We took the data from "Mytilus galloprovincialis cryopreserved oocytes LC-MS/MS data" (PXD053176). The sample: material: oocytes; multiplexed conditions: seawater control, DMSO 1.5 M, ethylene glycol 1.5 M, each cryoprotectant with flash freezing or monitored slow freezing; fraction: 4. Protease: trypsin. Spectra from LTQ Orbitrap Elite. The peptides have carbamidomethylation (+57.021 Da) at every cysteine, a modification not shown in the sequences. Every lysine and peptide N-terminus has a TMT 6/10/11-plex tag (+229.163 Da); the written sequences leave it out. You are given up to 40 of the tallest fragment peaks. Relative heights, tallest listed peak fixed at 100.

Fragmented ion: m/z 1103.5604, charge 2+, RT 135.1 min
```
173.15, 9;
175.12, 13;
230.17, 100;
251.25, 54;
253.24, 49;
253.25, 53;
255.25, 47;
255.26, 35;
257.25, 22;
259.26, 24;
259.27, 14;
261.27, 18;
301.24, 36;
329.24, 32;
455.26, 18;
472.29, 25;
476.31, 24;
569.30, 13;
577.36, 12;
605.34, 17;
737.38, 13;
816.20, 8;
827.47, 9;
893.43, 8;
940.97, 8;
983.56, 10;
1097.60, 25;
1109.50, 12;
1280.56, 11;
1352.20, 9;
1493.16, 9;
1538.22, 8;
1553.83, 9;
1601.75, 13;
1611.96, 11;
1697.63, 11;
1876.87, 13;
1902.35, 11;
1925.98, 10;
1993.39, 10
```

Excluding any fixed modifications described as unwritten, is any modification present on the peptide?
Modifications to report: none.

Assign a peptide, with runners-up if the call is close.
{"VFECQTDNGVLQNPLSR": "confident"}

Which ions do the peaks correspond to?
175.12 = y1, 230.17 = cleaved tag, 301.24 = a1, 329.24 = b1, 455.26 = y4-NH3, 472.29 = y4, 476.31 = b2, 569.30 = y5-NH3, 577.36 = a3, 605.34 = b3, 827.47 = y7, 893.43 = b5, 983.56 = y9, 1097.60 = y10, 1109.50 = b7, 1280.56 = b9, 1601.75 = y14

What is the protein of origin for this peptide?
Obscurin-RhoGEF (MGAL_10B050380, A0A8B6D3Z8), residues 98 to 114.

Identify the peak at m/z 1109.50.
m/z: 1109.50 | Ion: b7 | Description: the first 7 residues (VFECQTD), charge 1+